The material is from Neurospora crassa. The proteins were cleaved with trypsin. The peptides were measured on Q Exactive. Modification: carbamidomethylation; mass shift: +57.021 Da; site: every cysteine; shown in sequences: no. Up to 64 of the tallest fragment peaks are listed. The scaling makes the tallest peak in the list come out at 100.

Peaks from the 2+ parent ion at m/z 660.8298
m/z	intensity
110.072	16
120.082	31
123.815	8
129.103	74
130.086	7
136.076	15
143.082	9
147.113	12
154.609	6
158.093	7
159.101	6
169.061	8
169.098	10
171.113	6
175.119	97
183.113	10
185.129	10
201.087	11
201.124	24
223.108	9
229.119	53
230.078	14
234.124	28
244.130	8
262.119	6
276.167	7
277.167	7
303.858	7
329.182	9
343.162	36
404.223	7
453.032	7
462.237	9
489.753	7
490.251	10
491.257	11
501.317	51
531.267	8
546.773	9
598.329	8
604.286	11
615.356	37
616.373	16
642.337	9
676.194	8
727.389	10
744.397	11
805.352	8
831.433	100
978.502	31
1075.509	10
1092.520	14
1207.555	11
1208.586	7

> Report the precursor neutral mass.
Neutral mass = 2 × (m/z − 1.00728) = 1319.645 Da.

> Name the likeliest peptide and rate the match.
IDNFSENPTKR
P(correct): 0.99

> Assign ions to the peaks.
imm(F)	120.082
y1-NH3	158.093
y1	175.119
a2	201.124
b2	229.119
int DN	230.078
int NF-CO	234.124
int NF	262.119
b3	343.162
y8^2	489.753
y4	501.317
y9^2	546.773
y5-NH3	598.329
y10^2	604.286
y5	615.356
y6	744.397
y7	831.433
y8	978.502
y9-NH3	1075.509
y10	1207.555

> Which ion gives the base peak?
The signal at m/z 831.433 is annotated y7: the last 7 residues (SENPTKR), charge 1+.